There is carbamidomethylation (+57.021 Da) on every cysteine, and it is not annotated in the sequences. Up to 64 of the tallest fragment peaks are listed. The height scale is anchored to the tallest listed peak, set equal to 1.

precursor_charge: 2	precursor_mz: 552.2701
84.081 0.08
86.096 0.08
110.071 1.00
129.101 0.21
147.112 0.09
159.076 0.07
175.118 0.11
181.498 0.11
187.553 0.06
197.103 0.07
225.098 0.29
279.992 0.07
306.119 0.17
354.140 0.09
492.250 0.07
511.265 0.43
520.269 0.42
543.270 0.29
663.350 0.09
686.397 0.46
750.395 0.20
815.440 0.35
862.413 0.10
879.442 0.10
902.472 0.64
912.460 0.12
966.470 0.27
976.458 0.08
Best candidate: HSEPLM[Oxidation]FAR
Est. probability: 0.99
PTMs: oxidation on M6 | Molecular formula: C48H74N14O14S | Calculated monoisotopic mass: 1102.5230 Da | Matched intensity: 68% | Bond coverage: 4 of 8 | Protein match: Uncharacterized protein (TGME49_217680, S8EUV4) | Species: Toxoplasma gondii | Precursor neutral mass: 1102.526 Da
Peak labels: immonium L/I at 86.096 | immonium H at 110.071 | y1 at 175.118 | a2 at 197.103 | b2 at 225.098 | b3 at 354.140 | precursor-CH4SO++ at 520.269 | y6-CH4SO at 686.397 | y6 at 750.395 | y7-CH4SO at 815.440 | y7-NH3 at 862.413 | y7 at 879.442 | y8-CH4SO at 902.472 | y8 at 966.470

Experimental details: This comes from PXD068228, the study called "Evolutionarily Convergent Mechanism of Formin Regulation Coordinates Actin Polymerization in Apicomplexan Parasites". Sampled organism(s): Toxoplasma gondii ME49. Proteins were subjected to digestion with trypsin. The instrument used was Orbitrap Eclipse.